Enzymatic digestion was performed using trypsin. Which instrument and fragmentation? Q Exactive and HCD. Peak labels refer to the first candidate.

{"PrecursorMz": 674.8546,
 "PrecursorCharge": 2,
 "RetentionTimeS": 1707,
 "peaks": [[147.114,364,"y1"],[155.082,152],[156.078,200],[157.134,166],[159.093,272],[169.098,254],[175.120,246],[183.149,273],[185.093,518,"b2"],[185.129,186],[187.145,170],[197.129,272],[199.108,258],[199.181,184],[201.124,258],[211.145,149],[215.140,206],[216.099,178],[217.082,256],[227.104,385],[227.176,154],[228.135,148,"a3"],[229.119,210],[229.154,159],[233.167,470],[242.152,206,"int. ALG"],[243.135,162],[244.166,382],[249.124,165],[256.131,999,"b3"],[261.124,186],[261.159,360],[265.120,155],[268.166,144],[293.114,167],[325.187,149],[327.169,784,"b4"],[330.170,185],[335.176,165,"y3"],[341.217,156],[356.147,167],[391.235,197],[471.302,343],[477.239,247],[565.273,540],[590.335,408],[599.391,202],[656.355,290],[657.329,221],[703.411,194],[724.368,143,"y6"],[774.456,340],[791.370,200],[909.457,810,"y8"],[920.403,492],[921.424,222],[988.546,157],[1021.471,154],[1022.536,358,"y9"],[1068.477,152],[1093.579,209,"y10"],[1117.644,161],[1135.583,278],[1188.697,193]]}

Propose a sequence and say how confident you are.
(ac)-AAAALGQLFEGMK
Confidence: 0.99

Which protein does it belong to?
Isoform B of Branched-chain-amino-acid aminotransferase, mitochondrial (BCAT2, O15382-2), residues 2 to 14.